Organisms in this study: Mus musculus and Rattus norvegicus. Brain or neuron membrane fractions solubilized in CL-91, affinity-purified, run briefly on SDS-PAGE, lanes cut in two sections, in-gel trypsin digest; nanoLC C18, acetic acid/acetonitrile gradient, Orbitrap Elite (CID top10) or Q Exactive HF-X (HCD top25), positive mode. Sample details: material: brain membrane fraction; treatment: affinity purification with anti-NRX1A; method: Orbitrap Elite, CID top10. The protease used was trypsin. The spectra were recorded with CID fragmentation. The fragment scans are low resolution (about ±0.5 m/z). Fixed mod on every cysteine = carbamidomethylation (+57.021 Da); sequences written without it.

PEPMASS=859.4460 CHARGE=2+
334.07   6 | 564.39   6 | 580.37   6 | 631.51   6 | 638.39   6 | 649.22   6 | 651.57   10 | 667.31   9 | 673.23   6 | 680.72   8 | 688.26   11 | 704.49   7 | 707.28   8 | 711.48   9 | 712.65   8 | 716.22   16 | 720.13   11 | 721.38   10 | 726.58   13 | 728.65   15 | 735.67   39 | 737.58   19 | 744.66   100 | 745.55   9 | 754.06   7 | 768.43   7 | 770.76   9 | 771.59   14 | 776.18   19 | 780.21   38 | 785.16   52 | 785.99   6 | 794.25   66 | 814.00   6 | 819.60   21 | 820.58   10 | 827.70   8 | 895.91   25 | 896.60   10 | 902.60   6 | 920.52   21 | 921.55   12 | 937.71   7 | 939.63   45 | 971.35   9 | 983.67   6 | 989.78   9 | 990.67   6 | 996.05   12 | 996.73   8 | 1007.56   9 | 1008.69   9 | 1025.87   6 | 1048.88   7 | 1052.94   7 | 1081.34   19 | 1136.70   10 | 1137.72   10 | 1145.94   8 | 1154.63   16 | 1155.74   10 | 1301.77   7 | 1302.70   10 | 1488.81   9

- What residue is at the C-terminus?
  Leucine or isoleucine, i.e. L/I.

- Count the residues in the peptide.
  15 amino acid residues.

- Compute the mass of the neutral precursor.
  1716.877 Da, i.e. (m/z − 1.00728) × 2.

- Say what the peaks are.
  564.39 y5, 711.48 y6 +F, 704.49 b6, 819.60 b7 +D, 920.52 b8 +T, 1007.56 b9 +S, 1154.63 b10 +F, 1301.77 b11 +M(+15.99), 651.57 b11^2, 794.25 b14^2 +EGV, 1488.81 y13-17, 902.60 b8-18, 1136.70 b10-18, 744.66 b13^2 or y13-18^2, 820.58 b7 isotope, 921.55 b8 isotope, 1155.74 b10 isotope

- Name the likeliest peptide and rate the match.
  - VLIQHLDTSFM(+15.99)EGVL (prob. 0.99)

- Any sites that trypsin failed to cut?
  Missed cleavages: none.

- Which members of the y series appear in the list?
  y5 and y6.

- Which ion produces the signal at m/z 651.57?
  The signal at m/z 651.57 is annotated b11^2: the first 11 residues (VLIQHLDTSFM), charge 2+.

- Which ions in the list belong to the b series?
  b6, b7, b8, b9, b10, b11 and b14.